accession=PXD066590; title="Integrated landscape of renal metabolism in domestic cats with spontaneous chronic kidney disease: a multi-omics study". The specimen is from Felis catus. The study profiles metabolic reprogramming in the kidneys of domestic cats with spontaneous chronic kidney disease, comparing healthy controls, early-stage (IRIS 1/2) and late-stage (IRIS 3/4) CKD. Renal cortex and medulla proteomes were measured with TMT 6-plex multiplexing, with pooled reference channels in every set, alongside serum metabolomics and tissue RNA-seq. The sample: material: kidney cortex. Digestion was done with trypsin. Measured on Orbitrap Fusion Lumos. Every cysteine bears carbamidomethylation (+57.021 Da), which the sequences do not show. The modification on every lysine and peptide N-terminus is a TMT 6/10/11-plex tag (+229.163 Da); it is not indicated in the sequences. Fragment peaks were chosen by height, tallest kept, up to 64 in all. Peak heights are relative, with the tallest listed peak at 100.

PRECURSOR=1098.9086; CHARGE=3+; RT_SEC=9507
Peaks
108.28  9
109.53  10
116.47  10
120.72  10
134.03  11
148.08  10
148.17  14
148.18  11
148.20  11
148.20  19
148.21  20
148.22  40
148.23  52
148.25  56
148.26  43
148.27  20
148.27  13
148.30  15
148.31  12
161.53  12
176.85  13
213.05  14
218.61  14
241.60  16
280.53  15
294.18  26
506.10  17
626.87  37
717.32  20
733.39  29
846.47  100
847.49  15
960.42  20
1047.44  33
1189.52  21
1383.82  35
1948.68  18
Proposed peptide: SSLESIPLTLLPAAAAAAGAAAASGGEEGGGGAGGR
Assignment confidence: 0.60
Alternatives: n/a
Observed mass: 3293.704 Da
Peak labels: b6 846.47, b11 1383.82, y13 1047.44, b5 733.39, y15 1189.52, y12 960.42, y9 717.32